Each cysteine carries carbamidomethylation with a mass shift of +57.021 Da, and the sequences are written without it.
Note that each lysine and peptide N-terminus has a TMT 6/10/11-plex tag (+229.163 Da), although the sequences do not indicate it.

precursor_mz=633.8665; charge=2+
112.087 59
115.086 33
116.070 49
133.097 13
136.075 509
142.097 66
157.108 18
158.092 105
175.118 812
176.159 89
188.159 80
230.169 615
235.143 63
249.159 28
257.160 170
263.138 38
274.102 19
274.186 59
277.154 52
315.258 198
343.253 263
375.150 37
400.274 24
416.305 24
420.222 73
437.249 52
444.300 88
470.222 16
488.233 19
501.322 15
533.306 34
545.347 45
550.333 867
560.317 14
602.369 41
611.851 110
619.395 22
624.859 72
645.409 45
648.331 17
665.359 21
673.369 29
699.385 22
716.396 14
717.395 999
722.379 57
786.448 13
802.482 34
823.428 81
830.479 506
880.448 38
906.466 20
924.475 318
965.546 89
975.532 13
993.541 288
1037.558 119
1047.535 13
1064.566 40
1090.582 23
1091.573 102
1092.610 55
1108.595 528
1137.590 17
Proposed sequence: LTTGDLYVR
P(correct): 99%
Modified residues: only the fixed ones; Calculated monoisotopic mass: 1265.7182 Da; Precursor error: +0.2 ppm; Precursor neutral mass: 1265.718 Da; Order not shown by the fragments: none
Annotated peaks:
m/z 112.087: imm. R-17
m/z 136.075: imm. Y
m/z 157.108: y1-18
m/z 158.092: y1-17
m/z 175.118: y1
m/z 230.169: intact tag
m/z 235.143: internal YV-28
m/z 249.159: internal LY-28
m/z 257.160: y2-17
m/z 263.138: internal YV
m/z 274.102: internal TGD
m/z 274.186: y2
m/z 277.154: internal LY
m/z 315.258: a1
m/z 343.253: b1
m/z 375.150: internal TTGD
m/z 416.305: a2
m/z 420.222: y3-17
m/z 437.249: y3
m/z 444.300: b2
m/z 533.306: y4-17
m/z 545.347: b3
m/z 550.333: y4
m/z 602.369: b4
m/z 624.859: precursor-18^2+
m/z 648.331: y5-17
m/z 665.359: y5
m/z 699.385: b5-18
m/z 717.395: b5
m/z 722.379: y6
m/z 802.482: a6
m/z 823.428: y7
m/z 830.479: b6
m/z 906.466: y8-18
m/z 924.475: y8
m/z 965.546: a7
m/z 975.532: b7-18
m/z 993.541: b7
m/z 1092.610: b8

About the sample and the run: organism=Nematostella vectensis. Conditions of this sample: material: decellularized mesoglea (extracellular matrix). Protease for the digest: trypsin. What were the spectra measured on? Q Exactive.